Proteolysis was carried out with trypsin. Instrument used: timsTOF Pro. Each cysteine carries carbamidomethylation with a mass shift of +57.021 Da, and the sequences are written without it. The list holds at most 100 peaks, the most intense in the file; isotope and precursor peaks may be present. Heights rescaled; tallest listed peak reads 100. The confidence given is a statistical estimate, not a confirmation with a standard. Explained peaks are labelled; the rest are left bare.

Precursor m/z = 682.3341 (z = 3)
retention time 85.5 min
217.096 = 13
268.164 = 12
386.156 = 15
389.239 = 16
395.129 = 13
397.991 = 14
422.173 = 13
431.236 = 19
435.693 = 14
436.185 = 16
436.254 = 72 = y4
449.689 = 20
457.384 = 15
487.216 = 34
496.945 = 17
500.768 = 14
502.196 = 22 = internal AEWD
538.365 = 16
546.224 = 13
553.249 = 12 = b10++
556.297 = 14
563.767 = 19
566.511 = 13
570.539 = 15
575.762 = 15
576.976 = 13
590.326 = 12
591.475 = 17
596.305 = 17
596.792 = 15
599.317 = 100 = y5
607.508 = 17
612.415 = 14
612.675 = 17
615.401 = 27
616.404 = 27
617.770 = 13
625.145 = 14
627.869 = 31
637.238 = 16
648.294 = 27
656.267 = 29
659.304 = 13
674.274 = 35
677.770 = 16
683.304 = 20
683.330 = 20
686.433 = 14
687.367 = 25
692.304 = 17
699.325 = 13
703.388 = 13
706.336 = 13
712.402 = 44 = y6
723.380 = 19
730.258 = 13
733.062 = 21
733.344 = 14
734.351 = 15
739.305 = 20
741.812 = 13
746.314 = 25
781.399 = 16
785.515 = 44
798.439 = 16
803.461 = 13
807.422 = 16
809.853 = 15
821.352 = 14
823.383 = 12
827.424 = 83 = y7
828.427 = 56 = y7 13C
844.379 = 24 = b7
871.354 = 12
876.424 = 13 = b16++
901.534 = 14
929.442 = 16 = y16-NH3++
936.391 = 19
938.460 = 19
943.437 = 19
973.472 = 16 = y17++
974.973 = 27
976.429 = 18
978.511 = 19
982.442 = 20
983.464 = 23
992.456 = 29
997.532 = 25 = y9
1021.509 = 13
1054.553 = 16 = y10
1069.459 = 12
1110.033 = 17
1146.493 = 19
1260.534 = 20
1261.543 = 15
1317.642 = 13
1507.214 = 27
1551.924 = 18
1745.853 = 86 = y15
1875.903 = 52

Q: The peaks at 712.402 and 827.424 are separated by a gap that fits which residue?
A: Taking the difference yields 115.022, in agreement with aspartate (D), residue mass 115.027.

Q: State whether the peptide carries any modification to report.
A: No, there is none to report.

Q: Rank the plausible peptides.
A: VAEWDKDFGGLDIYAAFK [99%]

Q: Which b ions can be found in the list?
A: b7, b10 and b16.

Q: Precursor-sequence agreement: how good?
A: Expected m/z 682.3387; deviation -6.7 ppm.

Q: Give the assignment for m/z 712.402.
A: That peak, m/z 712.402, is y6: the last 6 residues (IYAAFK), charge 1+.